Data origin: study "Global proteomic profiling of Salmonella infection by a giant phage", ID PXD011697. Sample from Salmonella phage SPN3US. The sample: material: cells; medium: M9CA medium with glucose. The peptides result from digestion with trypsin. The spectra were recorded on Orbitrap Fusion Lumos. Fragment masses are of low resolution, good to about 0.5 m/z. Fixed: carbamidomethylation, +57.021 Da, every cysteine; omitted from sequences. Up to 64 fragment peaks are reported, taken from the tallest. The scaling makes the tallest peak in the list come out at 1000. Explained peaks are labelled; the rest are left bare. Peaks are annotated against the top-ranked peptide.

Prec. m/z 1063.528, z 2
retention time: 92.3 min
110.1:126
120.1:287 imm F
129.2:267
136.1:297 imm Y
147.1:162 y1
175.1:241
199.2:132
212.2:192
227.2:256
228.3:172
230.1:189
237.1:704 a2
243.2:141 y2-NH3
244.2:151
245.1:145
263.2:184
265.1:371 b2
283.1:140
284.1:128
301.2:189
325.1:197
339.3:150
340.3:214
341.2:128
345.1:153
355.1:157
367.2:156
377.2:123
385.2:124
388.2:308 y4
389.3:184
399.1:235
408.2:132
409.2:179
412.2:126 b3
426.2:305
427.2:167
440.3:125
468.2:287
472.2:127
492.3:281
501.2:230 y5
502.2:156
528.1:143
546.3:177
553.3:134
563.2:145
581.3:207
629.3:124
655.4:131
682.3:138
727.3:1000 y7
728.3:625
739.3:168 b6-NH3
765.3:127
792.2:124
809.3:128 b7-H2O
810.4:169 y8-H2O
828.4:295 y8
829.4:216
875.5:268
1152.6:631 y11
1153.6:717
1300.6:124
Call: TYFDNDAFPNLTPELGALK
Conf.: 0.99
PTMs: none | Share of listed intensity explained: 35% | Backbone bonds with an ion: 8 of 18 | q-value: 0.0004 | Order taken from the database: T1-Y2, D4-F8, P9-L11, P13-E14, G16-L18